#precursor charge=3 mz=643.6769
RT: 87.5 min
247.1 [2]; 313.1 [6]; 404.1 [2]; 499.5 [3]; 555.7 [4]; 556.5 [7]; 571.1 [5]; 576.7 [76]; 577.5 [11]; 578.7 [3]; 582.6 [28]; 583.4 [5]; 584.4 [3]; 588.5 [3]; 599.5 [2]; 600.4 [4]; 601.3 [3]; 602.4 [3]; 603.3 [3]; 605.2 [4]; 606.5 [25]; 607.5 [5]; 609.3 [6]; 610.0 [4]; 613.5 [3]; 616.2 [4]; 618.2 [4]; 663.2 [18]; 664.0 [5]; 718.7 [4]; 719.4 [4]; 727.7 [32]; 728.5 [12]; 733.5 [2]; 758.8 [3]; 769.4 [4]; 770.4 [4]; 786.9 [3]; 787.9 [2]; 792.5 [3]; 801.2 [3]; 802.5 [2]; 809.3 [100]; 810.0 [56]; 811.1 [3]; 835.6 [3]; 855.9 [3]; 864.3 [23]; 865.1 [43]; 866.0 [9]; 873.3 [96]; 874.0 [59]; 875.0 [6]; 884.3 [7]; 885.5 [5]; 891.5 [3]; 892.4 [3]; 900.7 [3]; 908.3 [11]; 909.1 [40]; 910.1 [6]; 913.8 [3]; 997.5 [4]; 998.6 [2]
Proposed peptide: LAQYELTLLDWVEAHK
Conf.: 0.99
PTMs: none
Molecular formula: C90H137N21O26
Intensity explained: 45%
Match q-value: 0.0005
Neutral mass: 1928.009 Da
Order not shown by the fragments: T7-L8, V12-K16
Fragment assignments:
313.1 b3
582.6 y14³⁺
583.4 y5
605.2 b5
606.5 y10²⁺
663.2 y11²⁺
727.7 y12²⁺
769.4 y6
809.3 y13²⁺
864.3 y14-H2O²⁺ or y14-NH3²⁺
873.3 y14²⁺
884.3 y7
908.3 y15²⁺
997.5 y8
998.6 y8 13C

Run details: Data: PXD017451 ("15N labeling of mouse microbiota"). Conditions of this sample: organism: Mus musculus gut microbiota; material: stool; treatment: 15N-labelled diet; mixture: labelled sample plus unlabelled day 0 reference. Peptides were generated by digestion with trypsin. MS instrument: LTQ Orbitrap Elite | fragmentation: CID. Expect fragment mass errors of up to 0.5 m/z.